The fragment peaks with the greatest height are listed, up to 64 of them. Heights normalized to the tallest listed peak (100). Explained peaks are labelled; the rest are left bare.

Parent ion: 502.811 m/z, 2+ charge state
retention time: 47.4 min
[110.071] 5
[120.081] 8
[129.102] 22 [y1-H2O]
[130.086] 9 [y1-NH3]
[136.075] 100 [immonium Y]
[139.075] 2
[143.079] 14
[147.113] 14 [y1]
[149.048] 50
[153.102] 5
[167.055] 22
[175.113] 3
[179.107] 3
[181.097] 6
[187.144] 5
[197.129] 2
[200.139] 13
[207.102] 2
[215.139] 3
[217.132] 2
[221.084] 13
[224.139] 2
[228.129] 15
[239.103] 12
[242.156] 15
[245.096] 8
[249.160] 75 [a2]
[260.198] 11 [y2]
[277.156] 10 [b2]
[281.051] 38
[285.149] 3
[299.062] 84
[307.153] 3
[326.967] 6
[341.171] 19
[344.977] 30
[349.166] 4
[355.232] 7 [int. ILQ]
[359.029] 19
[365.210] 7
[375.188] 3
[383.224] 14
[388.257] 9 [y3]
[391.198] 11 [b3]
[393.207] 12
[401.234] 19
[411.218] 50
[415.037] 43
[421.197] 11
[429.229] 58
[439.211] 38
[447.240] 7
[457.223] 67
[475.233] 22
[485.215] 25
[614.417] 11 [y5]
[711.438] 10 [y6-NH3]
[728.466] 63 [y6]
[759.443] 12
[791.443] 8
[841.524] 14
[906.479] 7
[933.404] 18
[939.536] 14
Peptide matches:
* YINILQLK | secure
Theoretical neutral mass: 1003.6066 Da | Intensity explained: 29% | Bonds covered: 5 of 7 | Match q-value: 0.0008

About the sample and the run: enzyme=trypsin.